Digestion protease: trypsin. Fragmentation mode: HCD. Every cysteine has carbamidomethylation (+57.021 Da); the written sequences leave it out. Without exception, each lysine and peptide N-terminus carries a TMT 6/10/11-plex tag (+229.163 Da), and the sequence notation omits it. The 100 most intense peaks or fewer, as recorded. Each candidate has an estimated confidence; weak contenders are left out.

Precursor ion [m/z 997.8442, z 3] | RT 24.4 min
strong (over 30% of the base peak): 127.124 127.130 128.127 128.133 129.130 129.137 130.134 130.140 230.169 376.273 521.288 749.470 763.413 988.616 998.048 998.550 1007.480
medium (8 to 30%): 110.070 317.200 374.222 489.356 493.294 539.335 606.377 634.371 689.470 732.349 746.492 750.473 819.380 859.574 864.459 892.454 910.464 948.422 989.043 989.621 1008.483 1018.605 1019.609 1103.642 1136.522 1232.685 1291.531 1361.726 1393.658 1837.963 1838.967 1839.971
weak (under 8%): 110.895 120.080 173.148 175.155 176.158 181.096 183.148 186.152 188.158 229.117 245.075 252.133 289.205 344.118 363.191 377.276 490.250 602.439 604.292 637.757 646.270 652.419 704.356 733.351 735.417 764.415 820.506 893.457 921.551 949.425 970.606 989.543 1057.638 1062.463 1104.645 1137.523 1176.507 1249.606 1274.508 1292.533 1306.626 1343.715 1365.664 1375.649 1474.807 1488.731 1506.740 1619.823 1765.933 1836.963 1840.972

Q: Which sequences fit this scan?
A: {"MENQSENNDIDEVIIPTAPLYK": 0.99}

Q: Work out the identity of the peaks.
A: 127.124 tag reporter | 127.130 tag reporter | 128.127 tag reporter | 128.133 tag reporter | 129.130 tag reporter | 129.137 tag reporter | 130.134 tag reporter | 130.140 tag reporter | 230.169 intact tag | 344.118 NND internal | 376.273 y_1 | 377.276 y_1 isotope | 490.250 b_2 | 539.335 y_2 | 604.292 b_3 | 652.419 y_3 | 704.356 a_4 | 732.349 b_4 | 733.351 b_4 isotope | 749.470 y_4 | 750.473 y_4 isotope | 819.380 b_5 | 820.506 y_5 | 921.551 y_6 | 948.422 b_6 | 949.425 b_6 isotope | 1018.605 y_7 | 1019.609 y_7 isotope | 1062.463 b_7 | 1176.507 b_8 | 1274.508 b_9-NH3 | 1291.531 b_9 | 1292.533 b_9 isotope
Apparently also in the isolation window: SGFIEEDELGSILK (2+), giving 374.222 b_2 | 489.356 y_2 | 521.288 b_3 | 602.439 y_3 | 634.371 b_4 | 689.470 y_4 | 746.492 y_5 | 763.413 b_5 | 859.574 y_6 | 892.454 b_6 | 988.616 y_7 | 1007.480 b_7 | 1103.642 y_8 | 1136.522 b_8 | 1232.685 y_9 | 1249.606 b_9 | 1306.626 b_10 | 1361.726 y_10 | 1393.658 b_11 | 1474.807 y_11 | 1506.740 b_12 | 1619.823 b_13